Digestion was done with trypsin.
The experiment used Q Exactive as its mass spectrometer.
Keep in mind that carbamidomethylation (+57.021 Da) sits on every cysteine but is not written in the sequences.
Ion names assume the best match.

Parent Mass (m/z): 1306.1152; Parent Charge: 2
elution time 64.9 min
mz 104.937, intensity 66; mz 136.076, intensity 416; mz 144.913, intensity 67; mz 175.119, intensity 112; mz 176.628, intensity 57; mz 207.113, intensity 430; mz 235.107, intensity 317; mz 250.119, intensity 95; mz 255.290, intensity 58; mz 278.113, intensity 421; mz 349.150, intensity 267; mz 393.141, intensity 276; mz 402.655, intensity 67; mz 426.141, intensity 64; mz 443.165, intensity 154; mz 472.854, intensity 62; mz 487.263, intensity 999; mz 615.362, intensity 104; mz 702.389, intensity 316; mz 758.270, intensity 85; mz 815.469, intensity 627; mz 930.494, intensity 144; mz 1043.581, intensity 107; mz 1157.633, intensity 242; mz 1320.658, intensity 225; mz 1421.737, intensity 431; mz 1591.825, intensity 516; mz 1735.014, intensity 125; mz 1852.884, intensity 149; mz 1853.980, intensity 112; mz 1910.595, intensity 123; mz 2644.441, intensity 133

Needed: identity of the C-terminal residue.
Arginine, i.e. R.

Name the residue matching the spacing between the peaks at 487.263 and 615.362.
Gap 128.099: lysine (K), residue mass 128.095.

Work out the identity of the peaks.
y1 +R at 175.119; y5 at 487.263; y6 +K at 615.362; y7 +S at 702.389; y8 +I at 815.469; y9 +D at 930.494; y10 +I at 1043.581; y11 +N at 1157.633; y13 +TY at 1421.737; y15 +GI at 1591.825; b2 +AY at 235.107; b3 +N at 349.150; b6 +YDM at 758.270; a2 at 207.113; internal-YN-CO at 250.119; internal-YN at 278.113; internal-NYD at 393.141; immonium Y at 136.076

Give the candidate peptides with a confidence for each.
* AYNYDMFDGITYNIDISKPAGSR | confident